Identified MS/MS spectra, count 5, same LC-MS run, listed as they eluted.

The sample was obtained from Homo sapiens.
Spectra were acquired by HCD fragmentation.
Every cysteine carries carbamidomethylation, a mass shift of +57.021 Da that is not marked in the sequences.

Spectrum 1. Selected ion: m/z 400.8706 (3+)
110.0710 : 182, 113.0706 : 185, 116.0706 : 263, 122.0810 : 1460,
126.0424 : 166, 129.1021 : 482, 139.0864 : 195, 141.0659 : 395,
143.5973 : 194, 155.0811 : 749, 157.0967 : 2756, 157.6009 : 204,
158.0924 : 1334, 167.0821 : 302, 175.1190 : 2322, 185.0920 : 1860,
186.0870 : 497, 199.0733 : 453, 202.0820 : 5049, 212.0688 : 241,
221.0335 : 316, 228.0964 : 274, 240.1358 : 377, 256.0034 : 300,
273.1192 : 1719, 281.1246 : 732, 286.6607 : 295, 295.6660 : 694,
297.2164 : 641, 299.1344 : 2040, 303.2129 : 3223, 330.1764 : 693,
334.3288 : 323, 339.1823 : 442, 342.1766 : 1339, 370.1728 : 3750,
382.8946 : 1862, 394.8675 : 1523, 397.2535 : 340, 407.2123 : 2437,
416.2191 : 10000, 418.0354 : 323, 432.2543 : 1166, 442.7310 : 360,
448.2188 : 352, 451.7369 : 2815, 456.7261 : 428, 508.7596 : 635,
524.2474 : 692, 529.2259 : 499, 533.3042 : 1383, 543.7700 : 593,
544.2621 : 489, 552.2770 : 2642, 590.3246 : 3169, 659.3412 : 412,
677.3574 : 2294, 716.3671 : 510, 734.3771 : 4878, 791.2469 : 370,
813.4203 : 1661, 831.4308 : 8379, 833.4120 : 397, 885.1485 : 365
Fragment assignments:
143.5973  y2-NH3++
155.0811  internal PG
157.0967  a2
158.0924  y1-NH3
167.0821  b2-H2O
175.1190  y1
185.0920  b2
186.0870  internal NA
202.0820  internal SN
273.1192  internal SNA
281.1246  b3-H2O
286.6607  y5-H2O++
295.6660  y5++
299.1344  b3
303.2129  y2
330.1764  y6-H2O++
339.1823  y6++
342.1766  a4
370.1728  b4
394.8675  precursor-H2O+++
407.2123  y8-H2O++
416.2191  y8++
432.2543  y3
442.7310  y9-H2O++
451.7369  y9++
508.7596  y10++
524.2474  b6
529.2259  internal PGSGTE
533.3042  y4
552.2770  y11++
590.3246  y5
659.3412  y6-H2O
677.3574  y6
716.3671  y7-H2O
734.3771  y7
813.4203  y8-H2O
831.4308  y8
Suggested sequence: PSNAPGSGTEKR
Assignment confidence: 99%

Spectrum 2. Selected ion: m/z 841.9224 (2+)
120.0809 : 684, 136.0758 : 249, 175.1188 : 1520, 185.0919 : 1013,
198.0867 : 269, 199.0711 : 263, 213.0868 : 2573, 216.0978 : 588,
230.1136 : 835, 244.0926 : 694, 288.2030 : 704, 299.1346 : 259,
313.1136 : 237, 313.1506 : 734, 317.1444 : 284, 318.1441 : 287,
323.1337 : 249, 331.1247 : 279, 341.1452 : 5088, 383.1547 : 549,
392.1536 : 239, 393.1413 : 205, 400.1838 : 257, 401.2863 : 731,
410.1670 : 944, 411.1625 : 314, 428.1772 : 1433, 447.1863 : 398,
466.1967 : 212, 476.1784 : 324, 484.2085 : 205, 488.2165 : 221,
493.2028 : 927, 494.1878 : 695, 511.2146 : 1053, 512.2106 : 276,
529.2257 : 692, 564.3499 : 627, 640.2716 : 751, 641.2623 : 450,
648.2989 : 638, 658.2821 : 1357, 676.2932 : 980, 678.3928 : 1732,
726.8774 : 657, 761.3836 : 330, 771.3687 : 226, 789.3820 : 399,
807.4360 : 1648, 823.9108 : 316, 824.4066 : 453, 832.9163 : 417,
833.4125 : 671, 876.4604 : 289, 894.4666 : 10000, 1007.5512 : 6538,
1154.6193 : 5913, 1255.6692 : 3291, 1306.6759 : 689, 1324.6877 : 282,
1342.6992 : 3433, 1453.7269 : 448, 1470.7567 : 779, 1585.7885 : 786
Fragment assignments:
120.0809  imm(F)
136.0758  imm(Y)
175.1188  y1
185.0919  a2
198.0867  internal QS-H2O
213.0868  b2
216.0978  internal QS
244.0926  internal DQ
288.2030  y2
299.1346  internal QST-H2O
313.1136  internal DQS-H2O
313.1506  a3
317.1444  internal QST
323.1337  b3-H2O
331.1247  internal DQS
341.1452  b3
400.1838  a4
401.2863  y3
410.1670  b4-H2O
428.1772  b4
494.1878  internal SENY
511.2146  b5-H2O
529.2257  b5
564.3499  y4
648.2989  a6
658.2821  b6-H2O
676.2932  b6
678.3928  y5
726.8774  y12-H2O++
761.3836  a7
771.3687  b7-H2O
789.3820  b7
807.4360  y6
832.9163  precursor-H2O++
833.4125  precursor-NH3++
876.4604  y7-H2O
894.4666  y7
1007.5512  y8
1154.6193  y9
1255.6692  y10
1324.6877  y11-H2O
1342.6992  y11
1453.7269  y12-NH3
1470.7567  y12
1585.7885  y13
Suggested sequence: PDQSTFISENYLIR
Assignment confidence: 99%

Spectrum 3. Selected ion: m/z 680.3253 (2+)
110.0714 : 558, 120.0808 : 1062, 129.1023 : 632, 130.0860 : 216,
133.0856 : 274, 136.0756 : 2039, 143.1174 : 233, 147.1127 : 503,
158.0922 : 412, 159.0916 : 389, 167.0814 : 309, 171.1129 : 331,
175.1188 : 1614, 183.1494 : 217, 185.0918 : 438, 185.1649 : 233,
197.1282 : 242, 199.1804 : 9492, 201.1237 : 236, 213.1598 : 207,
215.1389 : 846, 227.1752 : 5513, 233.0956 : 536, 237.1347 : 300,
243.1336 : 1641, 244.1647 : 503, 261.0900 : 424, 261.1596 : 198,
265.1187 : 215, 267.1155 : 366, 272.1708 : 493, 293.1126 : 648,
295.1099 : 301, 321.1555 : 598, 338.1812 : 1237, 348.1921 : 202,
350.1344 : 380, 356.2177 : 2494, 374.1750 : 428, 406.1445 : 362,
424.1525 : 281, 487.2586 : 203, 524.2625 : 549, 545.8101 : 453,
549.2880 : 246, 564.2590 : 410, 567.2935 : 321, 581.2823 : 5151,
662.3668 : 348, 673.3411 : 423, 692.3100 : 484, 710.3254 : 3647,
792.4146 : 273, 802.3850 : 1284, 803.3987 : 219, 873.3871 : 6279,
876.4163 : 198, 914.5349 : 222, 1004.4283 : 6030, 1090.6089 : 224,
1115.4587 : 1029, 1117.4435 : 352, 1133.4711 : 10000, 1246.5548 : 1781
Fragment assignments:
136.0756  imm(Y)
158.0922  y1-NH3
159.0916  imm(W)
175.1188  y1
199.1804  a2
215.1389  internal LE-CO
227.1752  b2
233.0956  internal EM-CO
243.1336  internal LE
261.0900  internal EM
265.1187  internal YE-CO
267.1155  internal MY-CO
293.1126  internal YE
295.1099  internal MY
321.1555  y2-NH3
338.1812  y2
350.1344  internal YEG
356.2177  b3
374.1750  internal LEM
406.1445  internal EMY-H2O
424.1525  internal EMY
487.2586  b4
524.2625  y3
564.2590  y4-NH3
581.2823  y4
692.3100  y5-H2O
710.3254  y5
873.3871  y6
1004.4283  y7
1115.4587  y8-H2O
1133.4711  y8
1246.5548  y9
Suggested sequence: ILEMYEGWYR
Assignment confidence: 99%

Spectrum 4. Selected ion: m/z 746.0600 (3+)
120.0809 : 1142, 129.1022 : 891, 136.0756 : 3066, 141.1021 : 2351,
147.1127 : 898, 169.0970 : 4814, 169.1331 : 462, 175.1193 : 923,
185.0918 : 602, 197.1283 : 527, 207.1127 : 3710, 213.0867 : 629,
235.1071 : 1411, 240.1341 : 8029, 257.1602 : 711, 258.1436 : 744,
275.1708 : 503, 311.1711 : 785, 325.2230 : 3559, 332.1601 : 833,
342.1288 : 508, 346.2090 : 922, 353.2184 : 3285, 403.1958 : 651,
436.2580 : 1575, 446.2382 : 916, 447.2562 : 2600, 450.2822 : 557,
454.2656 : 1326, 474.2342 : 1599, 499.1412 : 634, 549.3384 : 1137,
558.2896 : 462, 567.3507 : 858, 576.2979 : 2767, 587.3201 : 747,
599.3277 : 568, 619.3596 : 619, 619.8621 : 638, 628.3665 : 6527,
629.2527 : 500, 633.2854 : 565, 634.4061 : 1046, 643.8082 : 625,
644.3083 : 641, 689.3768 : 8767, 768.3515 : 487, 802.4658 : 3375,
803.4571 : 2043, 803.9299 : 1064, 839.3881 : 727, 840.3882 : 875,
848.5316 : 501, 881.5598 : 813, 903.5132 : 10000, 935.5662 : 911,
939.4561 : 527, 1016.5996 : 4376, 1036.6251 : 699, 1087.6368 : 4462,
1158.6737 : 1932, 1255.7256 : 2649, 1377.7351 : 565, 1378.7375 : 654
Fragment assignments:
129.1022  y1-H2O
136.0756  imm(Y)
141.1021  internal PA-CO
147.1127  y1
169.0970  internal PA
207.1127  internal AY-CO
213.0867  b2-CH4SO
235.1071  internal AY
240.1341  internal PAA
257.1602  y2-H2O
258.1436  y2-NH3
275.1708  y2
332.1601  internal AYP
346.2090  y3
353.2184  internal PAAI
403.1958  internal AYPA
447.2562  y4
454.2656  internal PAAIT
558.2896  y5-H2O
567.3507  internal PAAITI
576.2979  y5
619.3596  y12-H2O++
619.8621  y12-H2O++ isotope
628.3665  y12++
689.3768  y6
802.4658  y7
903.5132  y8
1016.5996  y9
1087.6368  y10
1158.6737  y11
1255.7256  y12
Suggested sequence: (+42.01)-M(+15.99)SAVSGRAYPAAITILETAQK
Assignment confidence: 99%

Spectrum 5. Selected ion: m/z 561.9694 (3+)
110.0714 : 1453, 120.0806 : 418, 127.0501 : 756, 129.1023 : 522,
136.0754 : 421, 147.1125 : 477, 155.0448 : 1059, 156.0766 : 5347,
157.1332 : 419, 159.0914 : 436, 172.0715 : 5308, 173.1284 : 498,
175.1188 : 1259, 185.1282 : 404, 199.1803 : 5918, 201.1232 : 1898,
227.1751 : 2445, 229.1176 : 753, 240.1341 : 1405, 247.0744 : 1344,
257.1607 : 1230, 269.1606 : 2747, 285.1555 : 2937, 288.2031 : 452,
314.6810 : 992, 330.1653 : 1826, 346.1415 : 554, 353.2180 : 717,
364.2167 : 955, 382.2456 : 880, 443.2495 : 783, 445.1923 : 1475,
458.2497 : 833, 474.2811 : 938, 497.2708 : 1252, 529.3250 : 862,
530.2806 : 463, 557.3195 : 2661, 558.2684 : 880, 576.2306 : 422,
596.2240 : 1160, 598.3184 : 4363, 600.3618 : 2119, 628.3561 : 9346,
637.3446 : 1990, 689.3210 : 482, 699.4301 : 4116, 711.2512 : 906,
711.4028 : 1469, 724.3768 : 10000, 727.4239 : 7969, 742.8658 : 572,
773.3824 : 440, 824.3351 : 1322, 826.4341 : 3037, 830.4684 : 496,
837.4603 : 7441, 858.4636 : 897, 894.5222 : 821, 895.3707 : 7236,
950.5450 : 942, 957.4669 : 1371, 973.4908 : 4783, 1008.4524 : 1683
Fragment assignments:
110.0714  imm(H)
120.0806  imm(F)
156.0766  y1
240.1341  y4-H2O++
269.1606  y2
314.6810  b6++
330.1653  internal DIT
346.1415  internal VMD
364.2167  b7++
382.2456  y3
443.2495  internal ITDI
445.1923  internal DITD
458.2497  b4
497.2708  y4
529.3250  a5
557.3195  b5
598.3184  y5
600.3618  a6
628.3561  b6
699.4301  a7
711.4028  y6
727.4239  b7
826.4341  y7
830.4684  a8
858.4636  b8
957.4669  y8
973.4908  b9
Suggested sequence: RPFGVAVMDITDIIH
Assignment confidence: 99%